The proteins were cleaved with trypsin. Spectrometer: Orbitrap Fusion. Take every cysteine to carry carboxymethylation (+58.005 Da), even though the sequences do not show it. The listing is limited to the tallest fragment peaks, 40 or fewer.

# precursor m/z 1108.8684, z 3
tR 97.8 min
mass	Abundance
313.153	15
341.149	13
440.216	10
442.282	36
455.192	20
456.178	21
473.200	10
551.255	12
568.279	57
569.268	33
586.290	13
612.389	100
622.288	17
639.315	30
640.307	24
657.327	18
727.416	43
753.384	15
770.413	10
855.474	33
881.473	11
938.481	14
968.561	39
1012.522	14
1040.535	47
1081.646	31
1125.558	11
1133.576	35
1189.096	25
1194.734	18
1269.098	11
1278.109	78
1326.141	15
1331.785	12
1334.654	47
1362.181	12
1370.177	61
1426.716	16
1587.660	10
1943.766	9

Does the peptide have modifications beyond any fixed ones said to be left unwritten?
Yes, it is modified: deamidation on N24.

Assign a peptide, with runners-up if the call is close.
ETGANLAICQWGFDDEANHLLLQN(+0.98)GLPAVR
ID confidence: very high, 99%

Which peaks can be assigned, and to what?
612.389,y6
1278.109,y22(2+)
1370.177,y24(2+)
568.279,b6-H2O
1334.654,y23(2+)
1040.535,y19(2+)
727.416,y7
968.561,y9
442.282,y4
1133.576,y20(2+)
855.474,y8
569.268,b6-NH3
1081.646,y10
639.315,b7-H2O
1189.096,y21-NH3(2+)
640.307,b7-NH3
456.178,b5-NH3
455.192,b5-H2O
657.327,b7
1194.734,y11
1426.716,y25(2+)
753.384,b8-NH3
1326.141,y23-NH3(2+)
938.481,y17(2+)
341.149,b4-H2O
586.290,b6
1331.785,y12
1269.098,y22-H2O(2+)
770.413,b8
473.200,b5

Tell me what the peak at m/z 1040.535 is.
m/z 1040.535 is y19(2+): the last 19 residues (GFDDEANHLLLQNGLPAVR), charge 2+.

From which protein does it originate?
T-complex protein 1 subunit epsilon (Cct5, P80316), residues 294 to 323.